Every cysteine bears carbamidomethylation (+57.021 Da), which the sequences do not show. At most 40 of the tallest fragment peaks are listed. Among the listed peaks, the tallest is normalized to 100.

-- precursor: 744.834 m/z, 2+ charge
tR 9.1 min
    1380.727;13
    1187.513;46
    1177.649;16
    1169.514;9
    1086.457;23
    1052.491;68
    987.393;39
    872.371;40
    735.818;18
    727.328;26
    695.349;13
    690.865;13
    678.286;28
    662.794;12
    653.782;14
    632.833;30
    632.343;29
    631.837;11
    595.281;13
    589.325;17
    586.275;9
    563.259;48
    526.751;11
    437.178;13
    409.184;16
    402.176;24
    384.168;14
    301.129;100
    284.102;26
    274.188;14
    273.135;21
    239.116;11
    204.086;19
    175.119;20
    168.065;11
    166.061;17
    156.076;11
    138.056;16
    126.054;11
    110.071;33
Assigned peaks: y1 +R = 175.12 | y6 = 727.33 | y9 +PLD = 1052.49 | y9(2+) = 526.75 | y10(2+) +H = 595.28 | b4 = 437.18 | y10-18(2+) = 586.28 | a4 = 409.18 | H immonium = 110.07
Rank 1: SPDHPLDSPHACR
Assignment confidence: 90%
Next best: nothing close
PTMs: only the fixed ones
Chemical formula: C61H93N21O21S
Calculated monoisotopic mass: 1487.6576 Da
Explained intensity: 23%
Protein's organism: Bos taurus
Precursor neutral mass: 1487.653 Da
Order not shown by the fragments: S1-D3, P5-D7, S8-C12

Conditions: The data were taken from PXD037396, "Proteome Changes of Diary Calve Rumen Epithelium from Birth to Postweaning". This sample is of Bos taurus origin. Proteolytic enzyme: trypsin. Spectra were acquired by HCD fragmentation; the instrument was Q Exactive HF.